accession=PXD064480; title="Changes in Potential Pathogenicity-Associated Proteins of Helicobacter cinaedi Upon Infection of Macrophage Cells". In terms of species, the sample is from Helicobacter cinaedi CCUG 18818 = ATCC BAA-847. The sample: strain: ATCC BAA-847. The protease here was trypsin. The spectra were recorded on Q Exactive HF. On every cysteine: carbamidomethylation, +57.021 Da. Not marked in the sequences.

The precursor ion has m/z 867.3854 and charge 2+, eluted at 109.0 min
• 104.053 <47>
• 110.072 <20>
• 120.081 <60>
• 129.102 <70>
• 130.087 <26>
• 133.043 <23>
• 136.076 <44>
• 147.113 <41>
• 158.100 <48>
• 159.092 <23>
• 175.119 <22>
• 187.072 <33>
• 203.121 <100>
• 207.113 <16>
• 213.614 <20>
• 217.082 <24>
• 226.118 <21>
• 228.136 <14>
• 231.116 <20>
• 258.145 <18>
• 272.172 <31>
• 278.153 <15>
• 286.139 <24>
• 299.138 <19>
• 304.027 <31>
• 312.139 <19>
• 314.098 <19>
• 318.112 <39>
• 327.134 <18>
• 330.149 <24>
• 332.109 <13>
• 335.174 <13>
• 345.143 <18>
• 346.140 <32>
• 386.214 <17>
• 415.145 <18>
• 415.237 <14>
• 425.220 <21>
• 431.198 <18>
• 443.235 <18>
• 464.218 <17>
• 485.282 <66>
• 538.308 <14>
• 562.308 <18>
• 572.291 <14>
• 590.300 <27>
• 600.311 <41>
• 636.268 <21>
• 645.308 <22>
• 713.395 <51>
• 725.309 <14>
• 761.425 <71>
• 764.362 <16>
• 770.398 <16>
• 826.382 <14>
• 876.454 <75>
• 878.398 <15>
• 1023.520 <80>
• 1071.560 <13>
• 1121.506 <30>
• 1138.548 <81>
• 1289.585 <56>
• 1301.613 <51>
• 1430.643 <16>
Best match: TN(deam)SEYDFYLDVNPR
Confidence in the match: 0.98
Lower-ranked matches: none in contention
PTMs: deamidation on N2 | Molecular formula: C77H108N18O28 | Calculated monoisotopic mass: 1732.7580 Da | Error: -1.0 ppm | Intensity explained: 38% | Backbone bonds with an ion: 12 of 13 | Taxon: Helicobacter cinaedi
Assignments: imm F = 120.081, imm Y = 136.076, y1 = 175.119, b2 = 217.082, y2 = 272.172, int(N(deam)SE-H2O) = 314.098, int(N(deam)SE) = 332.109, y3 = 386.214, b4-H2O = 415.145, y4 = 485.282, y5 = 600.311, y6 = 713.395, y7 = 876.454, y8 = 1023.520, y9-NH3 = 1121.506, y9 = 1138.548, y10 = 1301.613, y11 = 1430.643